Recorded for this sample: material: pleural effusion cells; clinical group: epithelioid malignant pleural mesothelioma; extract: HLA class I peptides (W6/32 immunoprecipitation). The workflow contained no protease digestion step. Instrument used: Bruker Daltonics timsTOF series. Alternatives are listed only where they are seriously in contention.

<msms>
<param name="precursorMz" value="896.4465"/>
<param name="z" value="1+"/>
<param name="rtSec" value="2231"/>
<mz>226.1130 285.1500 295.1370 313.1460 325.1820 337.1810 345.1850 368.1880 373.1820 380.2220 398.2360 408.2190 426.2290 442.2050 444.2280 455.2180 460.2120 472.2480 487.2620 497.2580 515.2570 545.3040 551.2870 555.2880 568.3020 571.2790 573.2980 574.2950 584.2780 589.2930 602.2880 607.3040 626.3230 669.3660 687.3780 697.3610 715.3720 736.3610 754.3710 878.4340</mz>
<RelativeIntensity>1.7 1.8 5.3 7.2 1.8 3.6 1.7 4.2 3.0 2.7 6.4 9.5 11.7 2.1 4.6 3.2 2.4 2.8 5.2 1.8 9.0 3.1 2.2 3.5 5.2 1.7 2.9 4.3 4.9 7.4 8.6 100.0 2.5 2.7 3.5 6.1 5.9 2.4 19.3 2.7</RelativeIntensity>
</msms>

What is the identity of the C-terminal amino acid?
Tyrosine (Y).

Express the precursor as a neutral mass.
It is 895.439 Da, since (m/z − 1.00728) × 1 gives that value.

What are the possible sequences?
AAFPGASLY
Certainty: firm

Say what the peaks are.
  607.3040 y6
  754.3710 y7 +F
  515.2570 b6
  602.2880 b7 +S
  715.3720 b8 +L
  589.2930 y6-H2O
  736.3610 y7-H2O
  584.2780 b7-H2O
  697.3610 b8-H2O
  487.2620 a6
  574.2950 a7
  687.3780 a8
  878.4340 prec-H2O
  226.1130 int PGA
  313.1460 int PGAS
  373.1820 int AFPG
  426.2290 int PGASL